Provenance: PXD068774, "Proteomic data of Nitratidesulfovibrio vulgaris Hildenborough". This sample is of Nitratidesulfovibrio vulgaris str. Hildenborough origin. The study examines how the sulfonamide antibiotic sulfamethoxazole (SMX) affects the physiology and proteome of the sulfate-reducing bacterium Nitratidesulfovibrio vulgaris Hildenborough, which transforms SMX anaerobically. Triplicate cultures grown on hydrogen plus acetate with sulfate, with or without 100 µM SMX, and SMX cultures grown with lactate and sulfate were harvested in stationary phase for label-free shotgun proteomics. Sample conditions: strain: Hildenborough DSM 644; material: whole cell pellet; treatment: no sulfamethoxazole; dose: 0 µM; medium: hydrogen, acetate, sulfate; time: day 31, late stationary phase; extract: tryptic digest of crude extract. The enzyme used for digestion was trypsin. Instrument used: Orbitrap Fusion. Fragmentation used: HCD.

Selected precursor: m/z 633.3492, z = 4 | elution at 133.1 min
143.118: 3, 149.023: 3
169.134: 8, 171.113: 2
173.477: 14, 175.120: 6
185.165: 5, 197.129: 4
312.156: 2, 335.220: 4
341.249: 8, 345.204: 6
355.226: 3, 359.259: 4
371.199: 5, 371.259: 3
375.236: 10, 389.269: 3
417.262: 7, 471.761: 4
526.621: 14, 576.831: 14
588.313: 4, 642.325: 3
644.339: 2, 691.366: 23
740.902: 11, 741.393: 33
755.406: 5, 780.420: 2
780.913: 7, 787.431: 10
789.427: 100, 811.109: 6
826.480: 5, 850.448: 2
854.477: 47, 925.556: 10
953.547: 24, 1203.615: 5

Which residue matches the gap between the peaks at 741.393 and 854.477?
With a residue mass of 113.084, leucine or isoleucine (L/I) matches the gap of 113.084.

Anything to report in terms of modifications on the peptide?
No, none to report.

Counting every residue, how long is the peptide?
Its length is 24 residues.

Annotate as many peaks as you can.
175.120  y1
375.236  y3
644.339  y6
471.761  y9^2
576.831  y11^2
691.366  y13^2
740.902  y14^2
789.427  y15^2
526.621  y15^3
787.431  y22^3
811.109  y23^3
171.113  b2
741.393  b7
371.199  b7^2
854.477  b8
953.547  b9
780.420  y15-H2O^2
780.913  y15-NH3^2
143.118  a2
826.480  a8
925.556  a9
169.134  internal VP-CO
197.129  internal VP
312.156  internal PVD

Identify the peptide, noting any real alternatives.
VAGDRLEIVPVDNPLAARPGDTVR
Assignment confidence: 99%

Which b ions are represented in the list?
b2, b7, b8 and b9.